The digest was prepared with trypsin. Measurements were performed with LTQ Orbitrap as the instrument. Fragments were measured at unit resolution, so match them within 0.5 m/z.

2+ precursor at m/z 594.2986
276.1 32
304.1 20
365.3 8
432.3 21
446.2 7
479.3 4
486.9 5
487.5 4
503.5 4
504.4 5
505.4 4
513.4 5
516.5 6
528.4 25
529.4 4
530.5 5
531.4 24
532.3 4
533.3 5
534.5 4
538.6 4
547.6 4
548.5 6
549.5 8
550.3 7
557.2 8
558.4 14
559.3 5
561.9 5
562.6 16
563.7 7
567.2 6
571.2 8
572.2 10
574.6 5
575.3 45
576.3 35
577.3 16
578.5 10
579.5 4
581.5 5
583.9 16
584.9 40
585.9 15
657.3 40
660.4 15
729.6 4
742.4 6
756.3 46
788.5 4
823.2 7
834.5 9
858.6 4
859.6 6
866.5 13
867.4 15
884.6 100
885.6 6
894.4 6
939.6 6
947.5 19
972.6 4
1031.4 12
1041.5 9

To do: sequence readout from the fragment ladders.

The precursor, m/z 594.2986 with charge state 2+, has neutral mass 1186.583 Da.

Reading the y ions from the C-terminus, with water plus a proton (19.018) as the start:
y 365.3: +346.3 = perhaps C(+57.02) + W (order unknown)
y 528.4: +163.1 = Y
y 657.3: +128.9 = E
y 756.3: +99.0 = V
y 884.6: +128.3 = K/Q
y 1031.4: +146.8 = F
MH+ - last y ion: 156.2 = V with the terminal +57.02

With a proton (1.007) as the starting point, the b ladder from the N-terminus reads:
b2 304.1: +303.1 = perhaps F + R, or M(+15.99) + R (order unknown)
b3 432.3: +128.2 = K/Q
b4 531.4: +99.1 = V
b5 660.4: +129.0 = E
b7 894.4: +234.0 = perhaps A + Y, or F + S, or H + P, or M(+15.99) + S (order unknown)
b8 1041.5: +147.1 = tentatively F, or M(+15.99)
Final b -> MH+ less water: 128.1 = K/Q

Between the cleavages of b 894.4 and y 365.3, by the precursor mass: 71.1 = A

So far the sequence reads [Carbamidomethyl]-VF(K/Q)VEYA<gap 147.1>(K/Q), with masses in place of the unread parts.

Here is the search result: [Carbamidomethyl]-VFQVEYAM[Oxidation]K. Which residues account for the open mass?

The gap of 147.1 is M[Oxidation], calculated 147.035.
The whole peptide comes to 1186.569 Da, against 1186.583 measured.

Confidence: high
What each peak is:
884.6,y7+
756.3,y6+
657.3,y5+
584.9,prec-H2O++
276.1,a2+ or y2-H2O+
528.4,y4+
531.4,b4+
432.3,b3+
304.1,b2+
867.4,y7-NH3+
660.4,b5+
866.5,y7-H2O+ or a7+
1031.4,y8+
1041.5,b8+
365.3,y3+
516.5,y8++
894.4,b7+
885.6,y7+ 13C
513.4,b4-H2O+
529.4,y4+ 13C
532.3,b4+ 13C